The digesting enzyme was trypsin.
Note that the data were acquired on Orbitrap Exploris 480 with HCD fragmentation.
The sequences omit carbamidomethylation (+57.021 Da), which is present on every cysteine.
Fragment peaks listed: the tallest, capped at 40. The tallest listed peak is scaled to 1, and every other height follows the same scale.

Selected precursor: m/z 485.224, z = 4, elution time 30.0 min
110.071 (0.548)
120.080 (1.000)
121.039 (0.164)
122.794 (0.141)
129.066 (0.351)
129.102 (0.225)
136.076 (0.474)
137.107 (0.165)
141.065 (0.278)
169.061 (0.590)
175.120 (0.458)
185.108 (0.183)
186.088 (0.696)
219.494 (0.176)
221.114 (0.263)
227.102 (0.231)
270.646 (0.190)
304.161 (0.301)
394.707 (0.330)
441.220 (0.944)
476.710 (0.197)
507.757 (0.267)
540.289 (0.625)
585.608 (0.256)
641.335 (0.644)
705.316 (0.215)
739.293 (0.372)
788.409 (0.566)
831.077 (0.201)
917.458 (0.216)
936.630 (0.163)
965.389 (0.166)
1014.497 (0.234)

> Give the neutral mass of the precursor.
Computed: 1936.867 Da. Method: (m/z − 1.00728) × 4.

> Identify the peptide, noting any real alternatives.
GQAGSQHEEPEFTVHER (confident, 99%)

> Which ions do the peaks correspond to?
m/z 110.071: H immonium
m/z 120.080: F immonium
m/z 129.066: internal AG
m/z 169.061: b2-NH3
m/z 175.120: y1
m/z 186.088: b2
m/z 221.114: y3++
m/z 227.102: internal EP
m/z 270.646: y4++
m/z 304.161: y2
m/z 394.707: y6++
m/z 441.220: y3
m/z 507.757: y8++
m/z 540.289: y4
m/z 641.335: y5
m/z 705.316: y11++
m/z 788.409: y6
m/z 917.458: y7
m/z 1014.497: y8

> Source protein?
Filaggrin-2 (FLG2, Q5D862), residues 1600 to 1616.

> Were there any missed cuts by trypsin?
There are none.

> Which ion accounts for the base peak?
What appears at m/z 120.080 is F immonium, namely the immonium ion of phenylalanine.